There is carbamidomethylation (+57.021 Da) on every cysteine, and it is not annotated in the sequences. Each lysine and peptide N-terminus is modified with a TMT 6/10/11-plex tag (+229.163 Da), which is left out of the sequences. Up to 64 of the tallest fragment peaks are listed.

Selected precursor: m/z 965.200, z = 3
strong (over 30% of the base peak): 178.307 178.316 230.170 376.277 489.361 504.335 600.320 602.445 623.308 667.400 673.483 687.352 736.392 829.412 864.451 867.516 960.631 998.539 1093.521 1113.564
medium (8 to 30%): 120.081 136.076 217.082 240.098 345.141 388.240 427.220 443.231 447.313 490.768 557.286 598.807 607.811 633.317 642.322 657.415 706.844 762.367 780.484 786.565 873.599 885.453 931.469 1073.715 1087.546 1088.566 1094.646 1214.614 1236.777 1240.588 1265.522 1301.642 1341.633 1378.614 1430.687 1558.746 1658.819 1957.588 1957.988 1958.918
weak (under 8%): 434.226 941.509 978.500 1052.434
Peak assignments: imm(Y) (136.076); DT internal (217.082); cleaved tag (230.170); SEQ internal (345.141); y1+ (376.277); b2+ (388.240); PTLD internal (427.220); y2+ (489.361); b4+ (600.320); y3+ (602.445); y4+ (673.483); b5+ (687.352); y5+ (786.565); y6+ (873.599); b7+ (885.453); y7+ (960.631); b8+ (998.539); y8+ (1073.715); b9+ (1113.564); b10+ (1214.614); y9+ (1236.777); b11+ (1301.642); b12+ (1430.687); b13+ (1558.746)
Match: ASPDSPTLDTSEQVYISSLALLK (0.99)
PTMs: only the fixed ones | Chemical formula: C123[13C]8H215N27[15N]2O43 | Calculated monoisotopic mass: 2892.5738 Da | Intensity explained: 50% | Cleavages seen: 19 of 22 | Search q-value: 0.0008 | Source protein: 26S proteasome non-ATPase regulatory subunit 14 homolog (RPN11, Q9LT08) | Location: 17-39 | Species: Arabidopsis thaliana | Precursor neutral mass: 2892.578 Da | Peptide ends: one end was not made by the enzyme | Stretches of unproven order: A1-S2, P3-D4, P6-T7

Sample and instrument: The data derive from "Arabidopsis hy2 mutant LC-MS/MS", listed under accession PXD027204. The material is from Arabidopsis thaliana. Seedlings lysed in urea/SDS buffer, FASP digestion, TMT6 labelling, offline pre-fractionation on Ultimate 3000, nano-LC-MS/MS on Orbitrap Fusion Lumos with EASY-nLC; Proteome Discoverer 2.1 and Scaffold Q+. The protease used was trypsin. The measurements used Orbitrap Fusion Lumos as the mass spectrometer and HCD for fragmentation.